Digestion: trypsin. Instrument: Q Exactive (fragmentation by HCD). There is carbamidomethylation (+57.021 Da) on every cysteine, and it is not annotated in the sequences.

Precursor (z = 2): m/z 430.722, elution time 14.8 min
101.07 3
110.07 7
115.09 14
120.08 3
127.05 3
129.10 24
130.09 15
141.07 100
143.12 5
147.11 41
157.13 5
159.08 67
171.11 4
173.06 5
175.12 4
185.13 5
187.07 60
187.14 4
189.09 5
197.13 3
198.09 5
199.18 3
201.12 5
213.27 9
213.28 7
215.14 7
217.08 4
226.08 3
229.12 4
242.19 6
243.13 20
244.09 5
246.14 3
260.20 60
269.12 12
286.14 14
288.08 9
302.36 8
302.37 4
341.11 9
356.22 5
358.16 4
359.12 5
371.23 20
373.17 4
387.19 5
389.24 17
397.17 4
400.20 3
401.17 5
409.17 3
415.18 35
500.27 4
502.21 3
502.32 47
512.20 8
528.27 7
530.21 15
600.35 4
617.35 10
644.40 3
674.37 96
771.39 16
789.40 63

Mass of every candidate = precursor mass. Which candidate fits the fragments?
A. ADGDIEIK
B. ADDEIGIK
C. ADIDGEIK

ADGDIEIK (A). Number of matched b and y ions: 10 for A, 5 for B and 7 for C.

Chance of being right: 99%
Interpreted peaks: 129.10 [y1-H2O]; 130.09 [y1-NH3]; 147.11 [y1]; 159.08 [a2]; 173.06 [int(DG)]; 187.07 [b2]; 201.12 [int(DI-CO)]; 215.14 [int(IE-CO)]; 226.08 [b3-H2O]; 229.12 [int(DI)]; 242.19 [y2-H2O]; 243.13 [int(IE)]; 244.09 [b3]; 260.20 [y2]; 286.14 [int(GDI)]; 288.08 [int(DGD)]; 341.11 [b4-H2O]; 356.22 [int(IEI)]; 358.16 [int(DIE)]; 359.12 [b4]; 371.23 [y3-H2O]; 389.24 [y3]; 401.17 [int(DGDI)]; 415.18 [int(GDIE)]; 502.32 [y4]; 617.35 [y5]; 674.37 [y6]; 771.39 [y7-H2O]; 789.40 [y7]